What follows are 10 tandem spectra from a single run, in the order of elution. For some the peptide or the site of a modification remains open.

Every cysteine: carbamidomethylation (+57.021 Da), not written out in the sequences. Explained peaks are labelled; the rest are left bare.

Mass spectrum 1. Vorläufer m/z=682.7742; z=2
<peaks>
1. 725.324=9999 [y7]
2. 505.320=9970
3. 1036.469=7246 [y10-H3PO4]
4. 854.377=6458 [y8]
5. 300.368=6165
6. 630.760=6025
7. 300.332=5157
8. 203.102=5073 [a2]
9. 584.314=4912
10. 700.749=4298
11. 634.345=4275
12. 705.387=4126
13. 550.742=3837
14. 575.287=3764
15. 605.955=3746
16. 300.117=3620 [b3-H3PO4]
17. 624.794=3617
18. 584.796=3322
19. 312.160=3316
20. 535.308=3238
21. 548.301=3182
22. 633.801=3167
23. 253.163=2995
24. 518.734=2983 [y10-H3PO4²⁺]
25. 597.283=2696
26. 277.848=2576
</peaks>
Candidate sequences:
1. TES[Phospho]LEAGDDESK[Label:2H(4)] (more likely than not, 80%)

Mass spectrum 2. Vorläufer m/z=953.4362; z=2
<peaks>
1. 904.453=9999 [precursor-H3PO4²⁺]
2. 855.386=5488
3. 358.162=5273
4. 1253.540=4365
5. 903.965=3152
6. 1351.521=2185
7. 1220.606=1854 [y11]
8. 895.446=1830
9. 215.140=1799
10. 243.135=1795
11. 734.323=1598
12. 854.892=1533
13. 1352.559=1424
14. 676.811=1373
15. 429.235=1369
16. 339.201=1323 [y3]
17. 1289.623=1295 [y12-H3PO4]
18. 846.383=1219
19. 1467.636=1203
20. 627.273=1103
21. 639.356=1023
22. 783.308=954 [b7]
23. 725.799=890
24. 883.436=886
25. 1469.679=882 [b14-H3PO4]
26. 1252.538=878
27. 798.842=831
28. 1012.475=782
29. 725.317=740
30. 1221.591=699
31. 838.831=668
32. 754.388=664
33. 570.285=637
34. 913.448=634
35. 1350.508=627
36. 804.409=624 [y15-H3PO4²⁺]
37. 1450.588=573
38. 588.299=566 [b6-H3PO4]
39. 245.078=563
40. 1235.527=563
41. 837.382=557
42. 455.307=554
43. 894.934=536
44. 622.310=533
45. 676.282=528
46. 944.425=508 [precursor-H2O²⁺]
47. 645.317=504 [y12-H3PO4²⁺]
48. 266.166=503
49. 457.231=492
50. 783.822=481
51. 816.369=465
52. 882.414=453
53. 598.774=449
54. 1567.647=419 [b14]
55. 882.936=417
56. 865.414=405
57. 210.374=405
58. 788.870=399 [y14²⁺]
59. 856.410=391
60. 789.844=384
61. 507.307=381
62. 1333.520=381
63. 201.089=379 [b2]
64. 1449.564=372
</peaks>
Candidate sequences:
1. AEEGK[Label:2H(4)]S[Phospho]PFR[Label:13C(6)]ESSGDGMK[Label:2H(4)] (more likely than not, 75%)

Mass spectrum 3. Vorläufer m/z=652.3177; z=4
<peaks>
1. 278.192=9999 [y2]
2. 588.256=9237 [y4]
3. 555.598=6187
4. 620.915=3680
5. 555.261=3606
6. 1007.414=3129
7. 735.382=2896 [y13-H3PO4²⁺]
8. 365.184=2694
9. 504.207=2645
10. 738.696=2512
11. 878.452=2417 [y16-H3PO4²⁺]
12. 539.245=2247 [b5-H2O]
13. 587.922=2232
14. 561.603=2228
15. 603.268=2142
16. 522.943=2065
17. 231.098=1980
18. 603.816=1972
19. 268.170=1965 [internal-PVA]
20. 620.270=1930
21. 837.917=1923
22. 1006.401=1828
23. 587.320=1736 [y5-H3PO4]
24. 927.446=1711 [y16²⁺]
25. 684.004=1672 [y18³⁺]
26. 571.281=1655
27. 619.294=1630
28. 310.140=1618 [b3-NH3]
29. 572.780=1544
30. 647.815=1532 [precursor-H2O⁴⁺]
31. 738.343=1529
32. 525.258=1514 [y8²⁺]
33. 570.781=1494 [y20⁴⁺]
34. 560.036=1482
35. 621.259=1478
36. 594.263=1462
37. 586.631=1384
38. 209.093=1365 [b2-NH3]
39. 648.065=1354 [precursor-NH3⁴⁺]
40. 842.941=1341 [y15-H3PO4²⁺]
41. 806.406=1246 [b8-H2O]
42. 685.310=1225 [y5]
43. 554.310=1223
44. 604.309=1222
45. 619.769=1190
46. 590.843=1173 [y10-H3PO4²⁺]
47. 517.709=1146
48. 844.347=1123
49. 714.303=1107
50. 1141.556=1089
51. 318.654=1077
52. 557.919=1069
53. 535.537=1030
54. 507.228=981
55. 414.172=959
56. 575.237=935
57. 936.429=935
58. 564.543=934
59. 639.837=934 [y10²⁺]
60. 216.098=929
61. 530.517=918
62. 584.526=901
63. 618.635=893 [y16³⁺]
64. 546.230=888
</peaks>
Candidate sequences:
1. QPTETPVASQSSDK[Label:2H(4)]PSR[Label:13C(6)]DPET[Phospho]PR[Label:13C(6)] (highly likely, 90%)
PTMs: a SILAC label on K14, a heavy SILAC label on R17, phosphorylation on T21 and a heavy SILAC label on R23; Cleavages seen: 8 of 22; Organism: Homo sapiens

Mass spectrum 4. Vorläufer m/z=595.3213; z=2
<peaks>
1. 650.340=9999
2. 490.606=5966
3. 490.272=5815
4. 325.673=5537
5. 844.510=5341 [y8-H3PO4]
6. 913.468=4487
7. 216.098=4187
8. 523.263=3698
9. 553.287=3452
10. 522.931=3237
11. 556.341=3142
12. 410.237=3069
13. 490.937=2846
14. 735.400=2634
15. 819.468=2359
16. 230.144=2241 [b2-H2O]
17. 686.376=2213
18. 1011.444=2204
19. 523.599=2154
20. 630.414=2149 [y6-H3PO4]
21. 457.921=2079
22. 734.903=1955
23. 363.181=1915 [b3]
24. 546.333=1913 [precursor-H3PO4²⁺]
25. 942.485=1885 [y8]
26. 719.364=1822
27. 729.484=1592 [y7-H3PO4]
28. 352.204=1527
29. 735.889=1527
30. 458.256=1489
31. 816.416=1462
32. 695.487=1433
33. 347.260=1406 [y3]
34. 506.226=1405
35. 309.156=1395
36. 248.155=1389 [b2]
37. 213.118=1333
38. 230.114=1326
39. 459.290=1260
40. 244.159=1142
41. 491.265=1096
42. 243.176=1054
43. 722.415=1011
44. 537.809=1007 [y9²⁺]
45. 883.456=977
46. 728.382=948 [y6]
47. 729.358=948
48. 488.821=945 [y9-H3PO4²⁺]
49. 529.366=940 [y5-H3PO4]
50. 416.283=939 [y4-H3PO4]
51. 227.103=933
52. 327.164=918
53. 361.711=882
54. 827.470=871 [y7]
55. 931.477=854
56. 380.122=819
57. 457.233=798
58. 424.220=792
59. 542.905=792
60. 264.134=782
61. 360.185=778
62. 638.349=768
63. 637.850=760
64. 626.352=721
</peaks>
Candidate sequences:
1. DK[Label:2H(4)]DVTLS[Phospho]PVK[Label:2H(4)] (highly likely, 90%)
2. DK[Label:2H(4)]DVT[Phospho]LSPVK[Label:2H(4)] (less likely, 5%)
PTMs: a SILAC label on K2, phosphorylation on S7 and a SILAC label on K10; Cleavages seen: 5 of 9; Organism: Homo sapiens

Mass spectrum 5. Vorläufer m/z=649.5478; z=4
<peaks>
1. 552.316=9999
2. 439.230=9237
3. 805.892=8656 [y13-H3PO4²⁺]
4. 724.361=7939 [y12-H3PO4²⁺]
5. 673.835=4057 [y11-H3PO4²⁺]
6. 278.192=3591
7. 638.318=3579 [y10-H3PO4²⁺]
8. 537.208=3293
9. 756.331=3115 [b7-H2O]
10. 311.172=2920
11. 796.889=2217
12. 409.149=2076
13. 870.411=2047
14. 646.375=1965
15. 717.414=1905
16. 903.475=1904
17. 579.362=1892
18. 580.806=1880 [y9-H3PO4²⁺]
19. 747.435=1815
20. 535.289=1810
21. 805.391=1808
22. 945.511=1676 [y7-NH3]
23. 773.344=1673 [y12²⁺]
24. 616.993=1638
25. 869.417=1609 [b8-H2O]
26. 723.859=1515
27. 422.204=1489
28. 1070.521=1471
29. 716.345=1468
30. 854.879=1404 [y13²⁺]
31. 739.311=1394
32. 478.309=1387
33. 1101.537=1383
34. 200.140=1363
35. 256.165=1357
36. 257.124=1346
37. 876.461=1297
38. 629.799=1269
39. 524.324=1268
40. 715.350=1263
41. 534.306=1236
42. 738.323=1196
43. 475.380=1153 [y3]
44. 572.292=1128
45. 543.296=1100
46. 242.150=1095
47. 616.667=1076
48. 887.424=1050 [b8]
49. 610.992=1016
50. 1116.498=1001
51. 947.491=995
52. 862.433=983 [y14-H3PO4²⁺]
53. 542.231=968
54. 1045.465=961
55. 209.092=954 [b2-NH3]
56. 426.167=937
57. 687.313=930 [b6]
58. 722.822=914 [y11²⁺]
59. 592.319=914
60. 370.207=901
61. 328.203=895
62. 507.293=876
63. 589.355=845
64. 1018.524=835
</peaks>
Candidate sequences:
1. QPFADQSLYTADS[Phospho]ENEEDK[Label:2H(4)]R[Label:13C(6)]R[Label:13C(6)] (highly likely, 90%)
PTMs: phosphorylation on S13, a SILAC label on K19, a heavy SILAC label on R20 and a heavy SILAC label on R21; Cleavages seen: 5 of 20; Organism: Homo sapiens

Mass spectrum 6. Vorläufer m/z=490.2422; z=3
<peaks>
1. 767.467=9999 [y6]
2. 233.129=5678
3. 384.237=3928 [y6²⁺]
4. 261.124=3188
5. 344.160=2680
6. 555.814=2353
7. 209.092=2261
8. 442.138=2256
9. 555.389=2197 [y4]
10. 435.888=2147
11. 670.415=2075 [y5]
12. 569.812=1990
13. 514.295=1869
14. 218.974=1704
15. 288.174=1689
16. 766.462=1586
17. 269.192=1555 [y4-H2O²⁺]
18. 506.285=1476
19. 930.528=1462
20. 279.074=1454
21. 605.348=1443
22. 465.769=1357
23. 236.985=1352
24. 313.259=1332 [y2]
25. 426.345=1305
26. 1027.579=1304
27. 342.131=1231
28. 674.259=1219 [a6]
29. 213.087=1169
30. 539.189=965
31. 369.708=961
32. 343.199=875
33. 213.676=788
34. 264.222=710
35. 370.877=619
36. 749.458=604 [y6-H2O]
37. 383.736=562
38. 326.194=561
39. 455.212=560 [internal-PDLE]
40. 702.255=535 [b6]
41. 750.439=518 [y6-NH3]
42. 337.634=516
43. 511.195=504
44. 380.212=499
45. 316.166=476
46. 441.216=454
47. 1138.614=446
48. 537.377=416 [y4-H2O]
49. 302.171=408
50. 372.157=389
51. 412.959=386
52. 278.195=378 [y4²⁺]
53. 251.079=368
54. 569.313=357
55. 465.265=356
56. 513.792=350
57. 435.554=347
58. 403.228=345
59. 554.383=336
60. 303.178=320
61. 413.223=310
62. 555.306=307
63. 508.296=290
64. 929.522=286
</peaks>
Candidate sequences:
1. NYS[Phospho]LGSPDLEK[Label:2H(4)]R[Label:13C(6)] (less likely, 30%)
2. NYSLGS[Phospho]PDLEK[Label:2H(4)]R[Label:13C(6)] (less likely, 15%)

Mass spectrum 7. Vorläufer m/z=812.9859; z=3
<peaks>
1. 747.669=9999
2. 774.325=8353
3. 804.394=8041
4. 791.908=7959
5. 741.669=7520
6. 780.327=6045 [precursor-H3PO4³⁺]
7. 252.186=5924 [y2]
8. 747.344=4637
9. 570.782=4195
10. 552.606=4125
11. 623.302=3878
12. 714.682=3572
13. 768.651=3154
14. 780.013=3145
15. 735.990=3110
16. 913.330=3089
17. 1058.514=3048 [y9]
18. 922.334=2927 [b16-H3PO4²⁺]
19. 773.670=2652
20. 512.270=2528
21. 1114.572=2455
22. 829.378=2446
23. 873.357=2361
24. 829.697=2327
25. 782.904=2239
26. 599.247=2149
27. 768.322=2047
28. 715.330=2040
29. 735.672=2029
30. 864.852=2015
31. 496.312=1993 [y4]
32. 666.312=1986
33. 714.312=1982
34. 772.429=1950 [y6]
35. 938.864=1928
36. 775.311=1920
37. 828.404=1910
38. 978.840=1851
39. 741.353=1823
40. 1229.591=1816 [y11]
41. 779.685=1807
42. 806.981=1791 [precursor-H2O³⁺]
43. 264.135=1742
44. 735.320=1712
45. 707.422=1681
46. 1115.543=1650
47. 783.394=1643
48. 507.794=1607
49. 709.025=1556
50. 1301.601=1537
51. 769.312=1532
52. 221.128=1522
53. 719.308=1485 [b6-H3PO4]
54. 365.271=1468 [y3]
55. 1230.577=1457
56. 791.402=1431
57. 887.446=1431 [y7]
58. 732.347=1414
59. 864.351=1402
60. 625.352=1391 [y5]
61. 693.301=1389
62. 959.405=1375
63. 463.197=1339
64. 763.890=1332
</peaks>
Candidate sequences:
1. EDDR[Label:13C(6)]S[Phospho]QHS[Phospho]SGNGNDFEMITK[Label:2H(4)] (about even, 40%)
2. EDDR[Label:13C(6)]S[Phospho]QHSS[Phospho]GNGNDFEMITK[Label:2H(4)] (less likely, 30%)
3. EDDR[Label:13C(6)]SQHS[Phospho]S[Phospho]GNGNDFEMITK[Label:2H(4)] (less likely, 20%)
Organism: Homo sapiens

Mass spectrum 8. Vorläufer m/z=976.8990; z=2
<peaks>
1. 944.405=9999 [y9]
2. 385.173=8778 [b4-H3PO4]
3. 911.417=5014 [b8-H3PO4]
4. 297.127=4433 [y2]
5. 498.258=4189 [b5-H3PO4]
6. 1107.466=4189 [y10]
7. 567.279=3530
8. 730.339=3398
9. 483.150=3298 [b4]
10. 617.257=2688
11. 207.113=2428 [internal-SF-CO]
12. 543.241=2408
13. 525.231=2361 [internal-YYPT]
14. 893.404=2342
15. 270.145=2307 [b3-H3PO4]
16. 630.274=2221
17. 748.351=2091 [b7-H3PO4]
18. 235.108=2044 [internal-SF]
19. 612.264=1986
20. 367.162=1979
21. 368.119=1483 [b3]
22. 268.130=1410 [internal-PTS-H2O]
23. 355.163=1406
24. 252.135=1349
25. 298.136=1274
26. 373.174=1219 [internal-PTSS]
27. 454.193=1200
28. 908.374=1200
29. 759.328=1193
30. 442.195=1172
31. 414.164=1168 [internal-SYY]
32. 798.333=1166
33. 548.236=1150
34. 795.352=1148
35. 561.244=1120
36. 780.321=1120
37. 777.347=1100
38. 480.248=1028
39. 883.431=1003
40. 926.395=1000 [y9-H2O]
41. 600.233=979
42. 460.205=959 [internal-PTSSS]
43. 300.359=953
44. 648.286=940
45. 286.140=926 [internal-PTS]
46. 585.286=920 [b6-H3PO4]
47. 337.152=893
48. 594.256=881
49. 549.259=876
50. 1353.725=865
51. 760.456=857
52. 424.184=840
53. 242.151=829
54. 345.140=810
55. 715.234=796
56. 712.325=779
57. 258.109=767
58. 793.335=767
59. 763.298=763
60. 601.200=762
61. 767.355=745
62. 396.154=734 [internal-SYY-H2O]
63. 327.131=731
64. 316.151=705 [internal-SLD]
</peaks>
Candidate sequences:
1. S[Phospho]SLDLSYYPTSSSTSFM (about even, 50%)
2. SS[Phospho]LDLSYYPTSSSTSFM (less likely, 35%)
Organism: Homo sapiens

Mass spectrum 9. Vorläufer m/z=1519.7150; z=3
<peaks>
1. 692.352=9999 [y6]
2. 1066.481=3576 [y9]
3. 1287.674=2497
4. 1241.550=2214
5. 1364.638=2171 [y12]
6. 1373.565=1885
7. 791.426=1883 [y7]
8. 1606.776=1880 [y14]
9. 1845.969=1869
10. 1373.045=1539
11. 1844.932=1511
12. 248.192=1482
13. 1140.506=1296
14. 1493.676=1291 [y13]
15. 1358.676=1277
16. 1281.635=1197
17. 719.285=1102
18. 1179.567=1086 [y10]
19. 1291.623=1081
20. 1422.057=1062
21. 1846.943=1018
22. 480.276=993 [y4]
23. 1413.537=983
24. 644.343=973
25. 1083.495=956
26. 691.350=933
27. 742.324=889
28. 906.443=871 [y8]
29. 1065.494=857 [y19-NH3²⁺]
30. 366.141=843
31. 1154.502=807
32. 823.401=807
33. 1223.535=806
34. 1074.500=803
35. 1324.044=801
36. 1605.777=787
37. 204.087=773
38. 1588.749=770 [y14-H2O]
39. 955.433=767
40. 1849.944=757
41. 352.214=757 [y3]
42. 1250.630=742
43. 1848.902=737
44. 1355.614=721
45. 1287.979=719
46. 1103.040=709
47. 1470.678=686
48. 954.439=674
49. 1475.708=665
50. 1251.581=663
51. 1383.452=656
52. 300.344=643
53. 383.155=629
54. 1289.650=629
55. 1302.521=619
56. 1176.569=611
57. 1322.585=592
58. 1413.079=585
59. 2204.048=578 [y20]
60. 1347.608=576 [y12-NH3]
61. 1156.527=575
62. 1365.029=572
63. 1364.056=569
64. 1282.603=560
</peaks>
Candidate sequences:
1. QLES[Phospho]TEFNK[Label:2H(4)]SNLEVVDTSTFGPESNILENAICDVPDQNSK[Label:2H(4)] (less likely, 25%)
2. QLESTEFNK[Label:2H(4)]SNLEVVDTS[Phospho]TFGPESNILENAICDVPDQNSK[Label:2H(4)] (less likely, 20%)
3. QLEST[Phospho]EFNK[Label:2H(4)]SNLEVVDTSTFGPESNILENAICDVPDQNSK[Label:2H(4)] (less likely, 10%)
4. QLESTEFNK[Label:2H(4)]SNLEVVDT[Phospho]STFGPESNILENAICDVPDQNSK[Label:2H(4)] (less likely, 10%)

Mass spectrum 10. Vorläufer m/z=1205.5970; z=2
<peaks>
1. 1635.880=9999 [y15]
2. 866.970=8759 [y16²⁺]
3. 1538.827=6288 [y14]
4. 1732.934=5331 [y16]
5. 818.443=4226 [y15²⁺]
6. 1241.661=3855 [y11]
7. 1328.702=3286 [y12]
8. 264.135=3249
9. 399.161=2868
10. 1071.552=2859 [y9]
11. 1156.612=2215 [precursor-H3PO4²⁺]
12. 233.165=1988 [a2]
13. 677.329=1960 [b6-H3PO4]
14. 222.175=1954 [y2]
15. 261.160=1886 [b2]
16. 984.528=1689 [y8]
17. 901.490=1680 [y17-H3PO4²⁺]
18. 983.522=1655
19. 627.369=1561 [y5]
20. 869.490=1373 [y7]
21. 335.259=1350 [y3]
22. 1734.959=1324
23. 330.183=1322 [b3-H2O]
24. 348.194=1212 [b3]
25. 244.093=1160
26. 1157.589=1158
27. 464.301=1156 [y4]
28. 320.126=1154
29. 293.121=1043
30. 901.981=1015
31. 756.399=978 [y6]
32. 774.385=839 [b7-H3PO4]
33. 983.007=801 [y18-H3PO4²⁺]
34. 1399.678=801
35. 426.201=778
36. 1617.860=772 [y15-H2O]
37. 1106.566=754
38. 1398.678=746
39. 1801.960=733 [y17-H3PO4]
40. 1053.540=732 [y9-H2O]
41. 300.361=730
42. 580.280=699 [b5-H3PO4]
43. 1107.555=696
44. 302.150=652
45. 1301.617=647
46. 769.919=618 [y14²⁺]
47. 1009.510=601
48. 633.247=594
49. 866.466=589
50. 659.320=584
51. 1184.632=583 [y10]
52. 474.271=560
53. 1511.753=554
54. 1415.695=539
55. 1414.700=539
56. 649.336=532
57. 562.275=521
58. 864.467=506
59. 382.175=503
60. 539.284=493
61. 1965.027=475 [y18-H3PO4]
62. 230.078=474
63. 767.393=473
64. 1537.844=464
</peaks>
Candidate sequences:
1. FLSYS[Phospho]PPPLSGLSDLEYEIAK[Label:2H(4)] (almost certain, 98%)
PTMs: phosphorylation on S5 and a SILAC label on K21; Cleavages seen: 16 of 20; Organism: Homo sapiens

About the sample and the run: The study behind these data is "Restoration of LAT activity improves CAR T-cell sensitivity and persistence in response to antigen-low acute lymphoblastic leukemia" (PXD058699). This one is from Homo sapiens. Experimental condition: strain: Jurkat (CD22BBz CAR clone) co-incubated with NALM6; material: cells; time: 15 min co-incubation; extract: phosphopeptides (TiO2 and Fe-NTA enrichment); fraction: high pH fraction 6. Proteolysis: trypsin. Precursors were fragmented using HCD; instrument: Q Exactive HF-X.